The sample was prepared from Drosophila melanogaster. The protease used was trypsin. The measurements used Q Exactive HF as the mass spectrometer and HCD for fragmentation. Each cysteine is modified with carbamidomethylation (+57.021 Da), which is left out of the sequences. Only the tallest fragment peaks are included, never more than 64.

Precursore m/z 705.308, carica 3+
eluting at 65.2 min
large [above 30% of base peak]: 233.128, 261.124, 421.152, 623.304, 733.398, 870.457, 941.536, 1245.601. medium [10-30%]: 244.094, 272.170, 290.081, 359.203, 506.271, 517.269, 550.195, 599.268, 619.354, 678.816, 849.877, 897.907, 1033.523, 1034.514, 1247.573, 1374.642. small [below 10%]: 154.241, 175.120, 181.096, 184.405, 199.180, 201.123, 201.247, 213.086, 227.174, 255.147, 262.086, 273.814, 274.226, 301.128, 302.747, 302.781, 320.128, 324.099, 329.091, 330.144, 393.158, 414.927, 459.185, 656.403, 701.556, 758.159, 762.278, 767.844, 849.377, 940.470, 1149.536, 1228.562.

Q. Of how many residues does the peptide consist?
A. A total of 17 residues.

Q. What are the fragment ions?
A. 175.120: y1; 272.170: y2; 359.203: y3; 506.271: y4; 619.354: y5; 733.398: y6; 870.457: y7; 1033.523: y8; 517.269: y8^2; 1245.601: y10; 623.304: y10^2; 1374.642: y11; 767.844: y12^2; 849.377: y13^2; 897.907: y14^2; 320.128: b3; 255.147: y2-NH3; 1228.562: y10-NH3; 678.816: y11-H2O^2; 213.086: internal-PD; 233.128: internal-PY-CO; 261.124: internal-PY; 262.086: internal-CE-CO; 290.081: internal-CE; 301.128: internal-YH; 324.099: internal-YC; 421.152: internal-PYC; 550.195: internal-PYCE; 762.278: internal-PYCEPD; 849.877: y13^2 13C

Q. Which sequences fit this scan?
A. DGFPYCEPDYHNLFSPR
Assignment confidence: near certain, 99%
Next best: none

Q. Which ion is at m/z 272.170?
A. m/z 272.170 corresponds to y2, i.e. the last 2 residues (PR), charge 1+.